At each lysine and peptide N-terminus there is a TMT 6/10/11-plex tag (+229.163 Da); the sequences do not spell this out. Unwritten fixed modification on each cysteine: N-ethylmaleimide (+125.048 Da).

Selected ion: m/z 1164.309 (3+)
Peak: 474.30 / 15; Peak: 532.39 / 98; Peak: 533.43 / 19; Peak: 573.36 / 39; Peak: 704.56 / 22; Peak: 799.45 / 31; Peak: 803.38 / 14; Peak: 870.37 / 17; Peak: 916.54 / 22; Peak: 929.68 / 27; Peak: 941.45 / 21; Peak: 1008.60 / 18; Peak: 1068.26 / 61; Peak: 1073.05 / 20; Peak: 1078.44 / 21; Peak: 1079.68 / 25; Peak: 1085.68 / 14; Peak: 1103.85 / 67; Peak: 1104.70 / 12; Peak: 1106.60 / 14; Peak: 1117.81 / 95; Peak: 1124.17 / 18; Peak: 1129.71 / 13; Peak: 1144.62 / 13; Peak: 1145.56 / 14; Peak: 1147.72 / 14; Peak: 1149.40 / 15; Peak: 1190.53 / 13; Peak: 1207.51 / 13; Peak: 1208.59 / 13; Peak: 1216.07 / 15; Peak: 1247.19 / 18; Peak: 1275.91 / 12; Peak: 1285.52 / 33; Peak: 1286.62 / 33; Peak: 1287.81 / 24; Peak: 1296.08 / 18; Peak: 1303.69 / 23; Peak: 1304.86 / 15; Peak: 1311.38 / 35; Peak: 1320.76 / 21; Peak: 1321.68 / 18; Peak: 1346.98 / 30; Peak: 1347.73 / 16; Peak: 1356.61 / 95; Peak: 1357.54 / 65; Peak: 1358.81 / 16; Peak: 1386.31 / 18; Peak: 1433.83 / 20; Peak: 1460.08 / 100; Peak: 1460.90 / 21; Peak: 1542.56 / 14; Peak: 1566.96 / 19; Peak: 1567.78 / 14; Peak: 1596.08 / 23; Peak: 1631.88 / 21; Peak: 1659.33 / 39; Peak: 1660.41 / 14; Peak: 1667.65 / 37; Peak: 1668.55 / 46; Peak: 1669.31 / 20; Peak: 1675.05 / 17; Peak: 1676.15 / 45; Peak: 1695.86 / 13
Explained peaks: y25++ = 1460.08, y2 = 532.39, b14 = 1356.61, y17++ = 1103.85, b14 13C = 1357.54, y16++ = 1068.26, b5 = 573.36, b29++ = 1659.33, y22++ = 1311.38, b13 = 1285.52, b13 13C = 1286.62, b7 = 799.45, y23++ = 1346.98, b18++ = 929.68, y7 = 1079.68, y29++ = 1596.08, y6 = 916.54, y4 = 704.56, b9 = 941.45, y9 = 1320.76, y10 = 1433.83, b16 = 1566.96, y2 13C = 533.43, y9 13C = 1321.68, y20++ = 1247.19, b8 = 870.37, a4 = 474.30, y5 = 803.38, b16 13C = 1567.78, b11 = 1085.68, y21++ = 1275.91
Peptide call: AGGSAPEAAGSAEAPLQYSLLLQYLVGDKR, confident, 99%
Modifications: only the fixed ones; Elemental formula: C150[13C]8H254N38[15N]2O48; Monoisotopic mass: 3489.8873 Da; Bond coverage: 19 of 29; Source protein: Mitochondrial import inner membrane translocase subunit Tim22 (Timm22, Q9CQ85); Protein's organism: Mus musculus; Neutral mass: 3489.905 Da

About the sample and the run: Origin (species): Mus musculus. Proteolysis was carried out with trypsin. Spectra were acquired by CID fragmentation; the instrument was LTQ Orbitrap Velos. MS2 resolution: low (0.5 m/z tolerance).